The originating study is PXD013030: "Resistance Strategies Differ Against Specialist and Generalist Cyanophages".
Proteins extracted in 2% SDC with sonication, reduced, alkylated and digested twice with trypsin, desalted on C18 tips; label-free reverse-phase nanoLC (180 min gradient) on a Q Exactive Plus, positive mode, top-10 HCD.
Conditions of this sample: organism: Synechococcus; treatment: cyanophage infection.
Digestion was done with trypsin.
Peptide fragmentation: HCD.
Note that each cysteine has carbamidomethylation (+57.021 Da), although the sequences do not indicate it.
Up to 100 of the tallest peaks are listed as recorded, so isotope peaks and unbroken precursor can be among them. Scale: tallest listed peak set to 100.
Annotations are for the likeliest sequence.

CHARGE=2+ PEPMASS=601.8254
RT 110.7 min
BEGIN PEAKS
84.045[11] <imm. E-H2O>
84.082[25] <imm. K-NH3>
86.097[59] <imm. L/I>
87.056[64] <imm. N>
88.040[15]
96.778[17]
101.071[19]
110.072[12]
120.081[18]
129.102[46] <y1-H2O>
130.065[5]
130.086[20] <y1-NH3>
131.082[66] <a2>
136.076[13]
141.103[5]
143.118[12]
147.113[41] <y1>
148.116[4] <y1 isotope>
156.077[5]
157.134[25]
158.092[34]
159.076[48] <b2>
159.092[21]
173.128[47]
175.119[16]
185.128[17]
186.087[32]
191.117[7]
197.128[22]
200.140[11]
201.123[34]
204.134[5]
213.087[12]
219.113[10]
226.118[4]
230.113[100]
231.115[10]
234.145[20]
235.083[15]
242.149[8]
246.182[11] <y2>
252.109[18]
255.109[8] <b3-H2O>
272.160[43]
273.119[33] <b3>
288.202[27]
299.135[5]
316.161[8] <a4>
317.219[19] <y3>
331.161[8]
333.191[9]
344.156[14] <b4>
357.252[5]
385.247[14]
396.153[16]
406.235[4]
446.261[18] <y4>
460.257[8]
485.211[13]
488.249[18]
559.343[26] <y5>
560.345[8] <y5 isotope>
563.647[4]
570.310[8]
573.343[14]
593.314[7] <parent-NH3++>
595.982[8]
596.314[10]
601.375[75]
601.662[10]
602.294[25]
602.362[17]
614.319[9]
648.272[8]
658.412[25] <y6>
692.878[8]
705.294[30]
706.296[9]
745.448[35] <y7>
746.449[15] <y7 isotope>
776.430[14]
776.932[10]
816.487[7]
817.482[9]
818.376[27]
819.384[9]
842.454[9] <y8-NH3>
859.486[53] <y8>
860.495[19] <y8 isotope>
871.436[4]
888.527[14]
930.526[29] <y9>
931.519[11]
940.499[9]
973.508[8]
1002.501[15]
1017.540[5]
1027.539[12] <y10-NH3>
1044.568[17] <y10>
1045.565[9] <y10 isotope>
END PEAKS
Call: SANANSVLEAVK, 99%
Formula: C50H87N15O19 | Mass error: +5.0 ppm | Explained intensity: 40% | Backbone bonds with an ion: 10 of 11 | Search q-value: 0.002 | Specificity: one end was not made by the enzyme